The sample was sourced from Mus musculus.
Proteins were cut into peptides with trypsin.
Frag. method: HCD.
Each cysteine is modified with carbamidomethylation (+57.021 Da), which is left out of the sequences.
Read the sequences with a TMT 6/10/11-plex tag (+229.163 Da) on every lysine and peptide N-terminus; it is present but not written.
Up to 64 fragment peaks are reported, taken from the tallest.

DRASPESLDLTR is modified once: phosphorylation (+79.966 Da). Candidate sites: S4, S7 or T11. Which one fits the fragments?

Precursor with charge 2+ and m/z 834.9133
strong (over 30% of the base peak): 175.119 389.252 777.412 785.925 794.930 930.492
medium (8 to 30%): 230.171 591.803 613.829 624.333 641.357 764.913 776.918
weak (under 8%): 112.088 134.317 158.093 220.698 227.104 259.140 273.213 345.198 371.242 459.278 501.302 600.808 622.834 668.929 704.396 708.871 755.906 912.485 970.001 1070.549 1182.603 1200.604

The modification lies on S4, hence DRAS[+79.9663]PESLDLTR. The ions y6 at 704.396 and y8 at 930.492 fit S4 and not S7. Judged by y3 at 389.252, y6 at 704.396 and y8 at 930.492, the fit is to S4 and not to T11.

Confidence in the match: 99%
Peaks accounted for: y1 at 175.119; y3 at 389.252; y6 at 704.396; y8 at 930.492; b1 at 345.198; b2 at 501.302; y1-NH3 at 158.093; y2-NH3 at 259.140; y3-H2O at 371.242; y8-H2O at 912.485; y10-H3PO4 at 1070.549; y11-H3PO4++ at 613.829; b4-H3PO4 at 641.357; b9-H3PO4 at 1182.603; b9-H3PO4++ at 591.803; prec-H3PO4++ at 785.925; internal-PE at 227.104; imm. R-NH3 at 112.088; intact tag at 230.171